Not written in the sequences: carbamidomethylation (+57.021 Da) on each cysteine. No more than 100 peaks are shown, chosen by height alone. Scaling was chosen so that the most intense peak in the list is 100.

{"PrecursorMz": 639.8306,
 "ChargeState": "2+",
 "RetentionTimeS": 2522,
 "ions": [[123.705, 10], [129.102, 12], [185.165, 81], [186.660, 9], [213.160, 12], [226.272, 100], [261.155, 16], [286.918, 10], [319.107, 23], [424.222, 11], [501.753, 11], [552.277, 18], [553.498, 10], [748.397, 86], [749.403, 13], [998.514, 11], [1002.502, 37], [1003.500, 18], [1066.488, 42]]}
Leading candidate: VIGGGM[Oxidation]PVGAYGGK - probable
Modifications: oxidation on M6
Formula: C56H91N15O17S
Calculated monoisotopic mass: 1277.6438 Da
Share of listed intensity explained: 70%
Bond coverage: 5 of 13
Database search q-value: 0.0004
From protein: Glutamate-1-semialdehyde 2,1-aminomutase, chloroplastic (GSA, Q39566)
Species: Chlamydomonas reinhardtii
Precursor neutral mass: 1277.647 Da
Order taken from the database: V1-I2, G3-M6, P7-V8, G9-A10, G12-K14
Peak labels:
129.10	y1-H2O
185.17	a2
213.16	b2
261.16	y3
319.11	GGGM[Oxidation] internal
424.22	y4
552.28	y6
748.40	y8
749.40	y8 iso1
1002.50	y12-CH4SO
1003.50	y12-CH4SO iso1
1066.49	y12

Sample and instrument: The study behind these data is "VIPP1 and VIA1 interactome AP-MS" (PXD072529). The study's record names Synechocystis sp. PCC 6803 and Chlamydomonas reinhardtii. The sample: extract: co-immunoprecipitation eluate, in-gel trypsin digest. Peptides were produced with trypsin as the protease. Acquired with HCD fragmentation.